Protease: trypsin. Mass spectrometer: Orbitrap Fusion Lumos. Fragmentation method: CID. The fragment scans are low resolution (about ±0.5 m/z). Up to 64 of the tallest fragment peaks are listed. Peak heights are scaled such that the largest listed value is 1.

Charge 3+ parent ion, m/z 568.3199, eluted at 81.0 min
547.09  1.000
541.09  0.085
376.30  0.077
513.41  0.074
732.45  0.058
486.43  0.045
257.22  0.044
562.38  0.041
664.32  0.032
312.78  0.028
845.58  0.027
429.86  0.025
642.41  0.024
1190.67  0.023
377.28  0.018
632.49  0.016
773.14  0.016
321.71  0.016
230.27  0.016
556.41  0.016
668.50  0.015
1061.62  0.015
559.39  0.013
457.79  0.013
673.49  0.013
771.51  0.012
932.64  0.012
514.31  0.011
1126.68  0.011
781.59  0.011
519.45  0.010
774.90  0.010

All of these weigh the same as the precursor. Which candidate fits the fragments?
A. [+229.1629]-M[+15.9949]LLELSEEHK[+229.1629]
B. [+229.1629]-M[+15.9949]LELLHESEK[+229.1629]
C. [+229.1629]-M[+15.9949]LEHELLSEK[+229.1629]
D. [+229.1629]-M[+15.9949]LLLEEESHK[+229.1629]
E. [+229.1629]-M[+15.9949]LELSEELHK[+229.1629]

[+229.1629]-M[+15.9949]LLELSEEHK[+229.1629], listed as A.

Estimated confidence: 99%
Annotated peaks: y2^2+ 257.22, y1 376.30, y5^2+ 429.86, y6^2+ 486.43, y2 513.41, y2 M+1 514.31, prec-H2O^3+ 562.38, y3 642.41, b4 732.45, y4 771.51, b5 845.58, b6 932.64, b7 1061.62, b8 1190.67